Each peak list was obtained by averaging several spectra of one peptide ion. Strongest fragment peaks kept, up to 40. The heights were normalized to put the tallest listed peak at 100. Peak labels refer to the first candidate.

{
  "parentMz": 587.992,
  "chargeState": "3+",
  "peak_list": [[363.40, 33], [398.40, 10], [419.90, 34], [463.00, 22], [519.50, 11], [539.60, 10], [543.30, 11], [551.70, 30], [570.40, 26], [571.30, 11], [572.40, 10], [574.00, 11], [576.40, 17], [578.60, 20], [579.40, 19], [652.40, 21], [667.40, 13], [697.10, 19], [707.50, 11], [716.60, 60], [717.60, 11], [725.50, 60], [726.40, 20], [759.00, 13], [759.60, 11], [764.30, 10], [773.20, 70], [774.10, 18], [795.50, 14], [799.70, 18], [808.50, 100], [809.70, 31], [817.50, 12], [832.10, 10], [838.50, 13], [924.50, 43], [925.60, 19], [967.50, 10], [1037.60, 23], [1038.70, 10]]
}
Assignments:
363.40	y6^2
398.40	b7^2
419.90	y7^2
463.00	b8^2
519.50	b9^2
652.40	b11^2
667.40	b6
697.10	y12^2
707.50	b12-H2O^2 or y6-H2O
716.60	b12^2
725.50	y6
726.40	y6 M+1
773.20	b13^2
795.50	b7
808.50	b14^2
832.10	y14^2
838.50	y7
924.50	b8
925.60	b8 M+1
967.50	y8
1037.60	b9
1038.70	b9 M+1
Peptide candidates: {"VNRPSLQEIHEQLAK": "very strong, 99%"}
PTMs: none
Formula: C76H128N24O24
Calculated mass: 1760.9533 Da
Explained intensity: 68%
Backbone bonds with an ion: 10 of 14
Source protein: Solute carrier family 12 member 1 (Slc12a1, P55016)
Location: 122-136

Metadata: Sample: Rattus norvegicus. Fragmentation was done with CID. MS2 resolution: low (0.5 m/z tolerance).